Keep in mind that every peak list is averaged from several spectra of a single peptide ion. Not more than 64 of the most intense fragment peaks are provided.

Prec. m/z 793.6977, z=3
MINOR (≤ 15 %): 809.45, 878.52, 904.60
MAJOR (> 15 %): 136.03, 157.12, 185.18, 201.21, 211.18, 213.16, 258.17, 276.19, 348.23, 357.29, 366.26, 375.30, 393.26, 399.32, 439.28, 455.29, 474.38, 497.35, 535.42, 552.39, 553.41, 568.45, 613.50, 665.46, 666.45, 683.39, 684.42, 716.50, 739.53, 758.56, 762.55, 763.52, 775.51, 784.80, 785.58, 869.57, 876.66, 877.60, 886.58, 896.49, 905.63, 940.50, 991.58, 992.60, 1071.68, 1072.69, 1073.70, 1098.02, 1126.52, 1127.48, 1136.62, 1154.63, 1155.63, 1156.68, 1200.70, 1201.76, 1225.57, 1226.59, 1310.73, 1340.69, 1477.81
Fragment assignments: 136.03: imm. Y; 276.19: y2; 439.28: y3; 455.29: b3; 535.42: b8^2 or y4-17; 552.39: y4; 568.45: b4; 613.50: b10^2; 665.46: y5; 683.39: b5; 684.42: b5+i; 762.55: y6; 763.52: y6+i; 809.45: b13^2; 876.66: y7; 877.60: y7+i; 905.63: b15-18^2; 940.50: b7; 991.58: y8; 992.60: y8+i; 1126.52: b9; 1127.48: b9+i; 1136.62: y9-18; 1154.63: y9; 1155.63: y9+i; 1225.57: b10; 1226.59: b10+i; 1310.73: y11
Hits:
#1 WMHLDPC[+57.0215]EGVYDNPLLYEK: 99%
Theoretical neutral mass: 2378.0711 Da

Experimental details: The sample was prepared from Zea mays. Fragmentation type: HCD. MS2 resolution: low (0.5 m/z tolerance).